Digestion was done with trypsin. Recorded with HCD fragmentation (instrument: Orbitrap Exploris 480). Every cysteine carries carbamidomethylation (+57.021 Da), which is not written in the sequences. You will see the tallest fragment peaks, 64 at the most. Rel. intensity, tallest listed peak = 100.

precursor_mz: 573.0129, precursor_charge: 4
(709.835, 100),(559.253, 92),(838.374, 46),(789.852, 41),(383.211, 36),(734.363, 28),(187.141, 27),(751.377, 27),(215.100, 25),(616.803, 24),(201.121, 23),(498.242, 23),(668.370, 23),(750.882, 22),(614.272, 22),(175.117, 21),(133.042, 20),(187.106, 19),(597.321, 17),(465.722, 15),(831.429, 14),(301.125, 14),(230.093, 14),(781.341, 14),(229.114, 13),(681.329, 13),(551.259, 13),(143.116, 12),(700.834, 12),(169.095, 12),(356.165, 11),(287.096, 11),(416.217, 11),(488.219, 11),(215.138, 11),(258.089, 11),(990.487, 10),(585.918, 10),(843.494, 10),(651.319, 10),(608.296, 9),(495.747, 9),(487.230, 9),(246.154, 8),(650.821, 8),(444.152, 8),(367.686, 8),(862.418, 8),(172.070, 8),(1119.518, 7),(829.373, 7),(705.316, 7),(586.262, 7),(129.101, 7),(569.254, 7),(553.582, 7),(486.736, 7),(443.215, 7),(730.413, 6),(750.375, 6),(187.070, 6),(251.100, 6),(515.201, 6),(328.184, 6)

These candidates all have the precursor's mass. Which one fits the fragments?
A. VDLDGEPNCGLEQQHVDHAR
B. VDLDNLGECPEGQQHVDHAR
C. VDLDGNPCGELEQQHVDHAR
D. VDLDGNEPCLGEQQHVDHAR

Choice C, VDLDGNPCGELEQQHVDHAR.

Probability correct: 0.99
Peak identities: 133.042 = C(cam) immonium; 172.070 = int. GN; 175.117 = y1; 187.070 = int. GE; 187.106 = a2; 201.121 = int. DL-CO; 215.100 = b2; 229.114 = int. DL; 230.093 = int. PC-CO; 246.154 = y2; 258.089 = int. PC; 287.096 = int. DGN; 328.184 = b3; 367.686 = y6++; 383.211 = y3; 443.215 = b4; 444.152 = int. PCGE; 486.736 = y8-H2O++; 487.230 = y8-NH3++; 495.747 = y8++; 498.242 = y4; 551.259 = y9-H2O++; 559.253 = y14+++; 608.296 = y10-NH3++; 614.272 = b6; 616.803 = y10++; 681.329 = y11++; 700.834 = y12-H2O++; 709.835 = y12++; 734.363 = y6; 781.341 = y13-NH3++; 789.852 = y13++; 829.373 = y14-H2O++; 838.374 = y14++; 862.418 = y7; 990.487 = y8; 1119.518 = y9